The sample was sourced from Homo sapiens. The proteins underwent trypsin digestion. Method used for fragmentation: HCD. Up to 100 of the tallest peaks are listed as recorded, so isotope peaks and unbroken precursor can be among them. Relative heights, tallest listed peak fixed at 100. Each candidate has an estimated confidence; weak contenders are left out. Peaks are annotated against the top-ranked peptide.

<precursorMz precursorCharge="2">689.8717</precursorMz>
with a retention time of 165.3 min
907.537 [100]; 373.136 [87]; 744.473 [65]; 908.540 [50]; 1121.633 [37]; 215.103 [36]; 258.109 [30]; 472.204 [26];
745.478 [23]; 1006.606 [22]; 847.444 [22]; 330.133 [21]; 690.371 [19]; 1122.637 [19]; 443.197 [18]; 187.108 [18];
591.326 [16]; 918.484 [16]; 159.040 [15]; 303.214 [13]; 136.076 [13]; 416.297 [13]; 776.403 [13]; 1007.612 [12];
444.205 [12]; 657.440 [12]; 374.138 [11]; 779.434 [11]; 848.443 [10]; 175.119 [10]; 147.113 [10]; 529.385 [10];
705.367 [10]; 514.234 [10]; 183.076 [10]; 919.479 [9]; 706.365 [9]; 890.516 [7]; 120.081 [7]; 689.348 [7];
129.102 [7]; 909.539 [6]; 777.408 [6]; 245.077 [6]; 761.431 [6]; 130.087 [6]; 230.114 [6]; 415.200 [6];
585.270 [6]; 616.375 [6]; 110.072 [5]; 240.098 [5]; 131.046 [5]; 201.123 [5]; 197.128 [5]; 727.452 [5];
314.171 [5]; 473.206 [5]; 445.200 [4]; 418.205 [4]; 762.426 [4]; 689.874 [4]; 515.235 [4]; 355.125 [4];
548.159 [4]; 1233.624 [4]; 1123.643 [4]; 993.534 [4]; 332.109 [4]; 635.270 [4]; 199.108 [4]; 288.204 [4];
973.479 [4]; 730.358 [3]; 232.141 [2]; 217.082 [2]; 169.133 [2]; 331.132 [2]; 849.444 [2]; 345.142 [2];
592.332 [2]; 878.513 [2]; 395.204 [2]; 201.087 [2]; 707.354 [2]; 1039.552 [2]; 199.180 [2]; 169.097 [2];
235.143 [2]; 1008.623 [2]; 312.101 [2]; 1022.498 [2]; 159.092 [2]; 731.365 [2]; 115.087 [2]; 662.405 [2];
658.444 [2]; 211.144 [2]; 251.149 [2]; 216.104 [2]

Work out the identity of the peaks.
m/z 147.11: y1
m/z 303.21: y2
m/z 416.30: y3
m/z 529.39: y4
m/z 657.44: y5
m/z 744.47: y6
m/z 907.54: y7
m/z 1006.61: y8
m/z 1121.63: y9
m/z 159.04: b1
m/z 258.11: b2
m/z 373.14: b3
m/z 472.20: b4
m/z 635.27: b5
m/z 129.10: y1-H2O
m/z 130.09: y1-NH3
m/z 727.45: y6-NH3
m/z 890.52: y7-NH3
m/z 240.10: b2-H2O
m/z 355.13: b3-H2O
m/z 131.05: a1
m/z 230.11: a2
m/z 345.14: a3
m/z 689.87: prec++
m/z 187.11: internal-VD-CO
m/z 215.10: internal-VD
m/z 314.17: internal-VDV
m/z 136.08: Y immonium
m/z 216.10: internal-VD iso1
m/z 374.14: b3 iso1
m/z 473.21: b4 iso1
m/z 658.44: y5 iso1
m/z 745.48: y6 iso1
m/z 908.54: y7 iso1
m/z 909.54: y7 iso2
m/z 1007.61: y8 iso1
m/z 1008.62: y8 iso2
m/z 1122.64: y9 iso1
m/z 1123.64: y9 iso2

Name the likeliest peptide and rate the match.
[+43.0058]-DVDVYSQILRK
Chance of being right: 99%

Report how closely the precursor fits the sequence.
The theoretical m/z is 689.8699, which gives an error of +2.6 ppm.